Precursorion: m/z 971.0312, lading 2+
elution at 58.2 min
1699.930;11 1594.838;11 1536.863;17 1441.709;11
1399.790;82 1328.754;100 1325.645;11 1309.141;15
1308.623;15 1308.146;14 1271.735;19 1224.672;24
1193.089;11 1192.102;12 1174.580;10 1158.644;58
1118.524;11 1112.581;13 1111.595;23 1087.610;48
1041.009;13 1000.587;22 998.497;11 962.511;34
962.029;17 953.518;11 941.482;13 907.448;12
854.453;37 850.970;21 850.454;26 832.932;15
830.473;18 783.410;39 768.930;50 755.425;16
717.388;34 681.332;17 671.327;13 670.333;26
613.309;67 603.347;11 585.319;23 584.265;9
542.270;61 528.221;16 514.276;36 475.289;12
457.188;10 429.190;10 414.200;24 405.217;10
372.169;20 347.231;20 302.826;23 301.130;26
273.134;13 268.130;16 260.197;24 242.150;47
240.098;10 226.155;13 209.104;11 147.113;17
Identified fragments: y1 at 147.113, y2 at 260.197, y3 at 347.231, y4 at 475.289, y5 at 603.347, y6 at 717.388, y7 at 830.473, y9 at 1000.587, y10 at 1087.610, y11 at 1158.644, y12 at 1271.735, y13 at 1328.754, y14 at 1399.790, y15 at 1536.863, y15 2+ at 768.930, y16 at 1699.930, y16 2+ at 850.454, b2 at 242.150, b3 at 405.217, b4 at 542.270, b5 at 613.309, b6 at 670.333, b7 at 783.410, b8 at 854.453, b9 at 941.482, b10 at 998.497, b11 at 1111.595, b12 at 1224.672, b15 at 1594.838, b16-NH3 2+ at 832.932, a4 at 514.276, a5 at 585.319, a7 at 755.425, precursor-H2O 2+ at 962.029, precursor-NH3 2+ at 962.511, internal HA at 209.104, internal YH-CO at 273.134, internal YH at 301.130, internal YHA at 372.169, internal QYH at 429.190
Rank 1: LQYHAGLASGLLNQQSLK [almost certain]
Modifications: none
Formula: C86H141N25O26
Calculated mass: 1940.0480 Da
Bonds covered: 16 of 17
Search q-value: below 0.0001
Taxon: Mus musculus
Observed mass: 1940.048 Da

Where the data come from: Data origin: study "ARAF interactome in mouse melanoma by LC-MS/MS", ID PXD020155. Sample from Mus musculus. Sample details: strain: NRAS-mutated mouse melanoma cells; material: cultured melanoma cells; medium: HAM F-12 with 10% fetal bovine serum; extract: anti-ARAF immunoprecipitation, on-bead tryptic digest. The peptides result from digestion with trypsin. Fragmentation was carried out by HCD, with Q Exactive HF-X as the instrument.